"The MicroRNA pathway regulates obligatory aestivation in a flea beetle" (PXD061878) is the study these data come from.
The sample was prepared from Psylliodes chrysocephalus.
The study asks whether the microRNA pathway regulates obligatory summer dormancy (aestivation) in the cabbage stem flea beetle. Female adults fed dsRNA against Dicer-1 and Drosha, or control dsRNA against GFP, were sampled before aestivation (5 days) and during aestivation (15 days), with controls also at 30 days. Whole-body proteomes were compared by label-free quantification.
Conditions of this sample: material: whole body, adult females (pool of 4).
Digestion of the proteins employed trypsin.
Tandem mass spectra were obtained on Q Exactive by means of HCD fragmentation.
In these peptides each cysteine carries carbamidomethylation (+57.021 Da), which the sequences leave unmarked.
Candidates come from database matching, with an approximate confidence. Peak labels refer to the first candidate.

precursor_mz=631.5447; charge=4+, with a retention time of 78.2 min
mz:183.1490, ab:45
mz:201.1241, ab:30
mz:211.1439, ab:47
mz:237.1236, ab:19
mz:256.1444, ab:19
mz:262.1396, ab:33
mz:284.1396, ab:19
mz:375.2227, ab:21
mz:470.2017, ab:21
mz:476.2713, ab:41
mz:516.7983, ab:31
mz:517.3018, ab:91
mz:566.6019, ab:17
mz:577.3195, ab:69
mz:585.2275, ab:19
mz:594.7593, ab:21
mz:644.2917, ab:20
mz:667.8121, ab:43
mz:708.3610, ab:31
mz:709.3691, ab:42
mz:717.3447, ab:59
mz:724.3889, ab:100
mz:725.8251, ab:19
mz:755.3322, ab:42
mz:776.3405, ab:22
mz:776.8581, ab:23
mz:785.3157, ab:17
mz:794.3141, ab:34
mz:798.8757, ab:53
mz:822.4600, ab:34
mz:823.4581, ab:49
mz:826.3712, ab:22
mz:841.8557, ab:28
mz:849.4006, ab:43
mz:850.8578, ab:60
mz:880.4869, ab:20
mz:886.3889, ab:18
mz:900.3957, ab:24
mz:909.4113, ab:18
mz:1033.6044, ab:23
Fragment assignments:
262.14 y2 +DK
375.22 y3 +I
476.27 y4 +T
577.32 y5 +T
724.39 y6 +F
823.46 y7 +V
667.81 y12²⁺
717.34 y13²⁺ +V
798.88 y14²⁺ +Y
849.40 y15²⁺ +T
211.14 b2 +IP
755.33 b7
826.37 b8 +A
909.41 b9-H2O
183.15 a2
256.14 int(PW-CO)
284.14 int(PW)
470.20 int(PWGE)
585.23 int(PWGED)
Sequence: IPWGEDGATYVVESTGVFTTIDK plus a calcium ion in place of two protons (+37.947 Da), site not determined, 90%
Species: Psylliodes chrysocephalus
Precursor neutral mass: 2522.150 Da